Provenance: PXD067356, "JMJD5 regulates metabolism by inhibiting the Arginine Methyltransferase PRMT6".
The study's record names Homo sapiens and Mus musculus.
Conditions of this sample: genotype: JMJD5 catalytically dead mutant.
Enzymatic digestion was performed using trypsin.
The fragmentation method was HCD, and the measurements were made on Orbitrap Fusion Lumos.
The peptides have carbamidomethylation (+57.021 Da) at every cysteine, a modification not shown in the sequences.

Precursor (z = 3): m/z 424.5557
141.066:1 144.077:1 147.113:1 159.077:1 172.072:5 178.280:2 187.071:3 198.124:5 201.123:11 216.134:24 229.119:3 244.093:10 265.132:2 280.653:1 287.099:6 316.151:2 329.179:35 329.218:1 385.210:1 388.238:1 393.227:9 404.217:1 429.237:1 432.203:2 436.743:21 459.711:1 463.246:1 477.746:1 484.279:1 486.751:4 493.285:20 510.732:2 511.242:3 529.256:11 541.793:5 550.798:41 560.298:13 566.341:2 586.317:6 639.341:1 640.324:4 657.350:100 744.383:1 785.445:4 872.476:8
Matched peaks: {"147.113": "y1 +K", "463.246": "y3 +CR", "560.298": "y4 +P", "280.653": "y4^2", "657.350": "y5 +P", "329.179": "y5^2", "785.445": "y6 +K", "393.227": "y6^2", "872.476": "y7 +S", "436.743": "y7^2", "493.285": "y8^2 +L", "550.798": "y9^2 +D", "586.317": "y10^2 +A", "172.072": "b2 +[Carbamyl]-GA", "287.099": "b3 +D", "640.324": "y5-NH3", "484.279": "y8-H2O^2", "541.793": "y9-H2O^2", "144.077": "a2", "159.077": "int(AD-CO)", "187.071": "int(AD)", "198.124": "int(SK-H2O)", "201.123": "int(LS)", "216.134": "int(SK)", "229.119": "int(DL)", "316.151": "int(DLS)", "329.218": "int(LSK)", "511.242": "int(PPCR)"}
Top hit: [Carbamyl]-GADLSKPPCRK
Match confidence: probable
Theoretical neutral mass: 1270.6452 Da
Precursor error: +0.1 ppm
Order not fixed by the main ion series: C9-R10